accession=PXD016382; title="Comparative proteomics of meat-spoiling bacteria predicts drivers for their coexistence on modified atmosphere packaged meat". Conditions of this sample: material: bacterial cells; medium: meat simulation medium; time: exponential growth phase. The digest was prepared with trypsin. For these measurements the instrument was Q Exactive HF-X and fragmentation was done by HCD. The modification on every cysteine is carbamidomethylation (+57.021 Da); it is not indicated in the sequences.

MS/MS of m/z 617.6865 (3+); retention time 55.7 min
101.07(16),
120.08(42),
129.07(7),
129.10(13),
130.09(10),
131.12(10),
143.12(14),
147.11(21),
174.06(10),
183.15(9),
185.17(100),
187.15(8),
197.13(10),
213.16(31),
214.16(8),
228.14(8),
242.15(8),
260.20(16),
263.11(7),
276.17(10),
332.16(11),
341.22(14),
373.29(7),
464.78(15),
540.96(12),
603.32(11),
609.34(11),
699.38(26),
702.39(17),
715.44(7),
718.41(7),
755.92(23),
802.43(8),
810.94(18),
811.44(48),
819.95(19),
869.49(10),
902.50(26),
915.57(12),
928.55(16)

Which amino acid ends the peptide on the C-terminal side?
K, lysine.

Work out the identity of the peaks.
147.11 y1, 260.20 y2, 373.29 y3, 187.15 y3++, 715.44 y6, 915.57 y8, 699.38 y12++, 755.92 y13++, 819.95 y14++, 869.49 y15++, 213.16 b2, 341.22 b3, 129.10 y1-H2O, 130.09 y1-NH3, 810.94 y14-H2O++, 811.44 y14-NH3++, 185.17 a2, 214.16 internal QL-CO, 228.14 internal VQ, 242.15 internal QL, 101.07 Q immonium

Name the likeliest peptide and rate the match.
LVQLTEDHSLVNELLK, probability 0.99

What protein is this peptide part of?
protein-serine/threonine phosphatase (RAK27_17170, A0AAW9JXT2, Carnobacterium maltaromaticum), residues 130 to 145.

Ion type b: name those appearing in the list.
b2 and b3.

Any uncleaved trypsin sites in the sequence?
Count: 0.

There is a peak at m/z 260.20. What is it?
The peak at m/z 260.20 is the ion y2, which here means the last 2 residues (LK), charge 1+.